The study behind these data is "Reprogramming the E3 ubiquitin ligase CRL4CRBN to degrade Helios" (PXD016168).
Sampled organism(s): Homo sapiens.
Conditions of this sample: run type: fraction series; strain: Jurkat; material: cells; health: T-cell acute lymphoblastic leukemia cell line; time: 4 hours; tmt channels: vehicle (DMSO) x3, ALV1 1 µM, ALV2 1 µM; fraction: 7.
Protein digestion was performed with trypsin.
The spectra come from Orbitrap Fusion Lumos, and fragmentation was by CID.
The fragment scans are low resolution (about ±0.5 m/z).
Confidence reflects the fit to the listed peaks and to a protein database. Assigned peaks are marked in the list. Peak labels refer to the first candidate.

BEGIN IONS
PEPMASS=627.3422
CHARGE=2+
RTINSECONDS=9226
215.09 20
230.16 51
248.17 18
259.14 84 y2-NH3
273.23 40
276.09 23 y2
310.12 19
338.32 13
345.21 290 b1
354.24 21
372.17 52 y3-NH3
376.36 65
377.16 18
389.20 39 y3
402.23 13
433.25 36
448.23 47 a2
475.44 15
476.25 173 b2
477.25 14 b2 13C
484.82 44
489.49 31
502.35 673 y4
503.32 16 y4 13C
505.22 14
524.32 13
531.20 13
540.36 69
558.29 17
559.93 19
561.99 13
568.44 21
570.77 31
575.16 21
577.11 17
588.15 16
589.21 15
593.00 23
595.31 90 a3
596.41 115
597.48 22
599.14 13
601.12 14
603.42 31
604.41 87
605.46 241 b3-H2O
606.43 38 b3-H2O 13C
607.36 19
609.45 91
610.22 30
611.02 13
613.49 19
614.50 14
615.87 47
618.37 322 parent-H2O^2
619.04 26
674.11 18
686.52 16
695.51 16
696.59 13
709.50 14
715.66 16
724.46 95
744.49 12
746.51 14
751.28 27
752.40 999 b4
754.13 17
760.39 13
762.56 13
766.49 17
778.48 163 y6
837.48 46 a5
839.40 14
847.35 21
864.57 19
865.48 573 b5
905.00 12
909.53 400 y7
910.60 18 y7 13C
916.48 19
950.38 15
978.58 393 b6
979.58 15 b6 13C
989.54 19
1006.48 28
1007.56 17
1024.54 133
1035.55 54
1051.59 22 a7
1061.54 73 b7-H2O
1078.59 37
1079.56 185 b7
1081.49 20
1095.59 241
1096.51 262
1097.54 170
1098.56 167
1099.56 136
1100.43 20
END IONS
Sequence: [TMT6plex]-DMFEILTR
Reliability: 99%
Chemical formula: C53[13C]4H93N12[15N]O16S
Calculated monoisotopic mass: 1252.6688 Da
From protein: Myotubularin (MTM1, Q13496)
Position in protein: 132-139
Observed mass: 1252.670 Da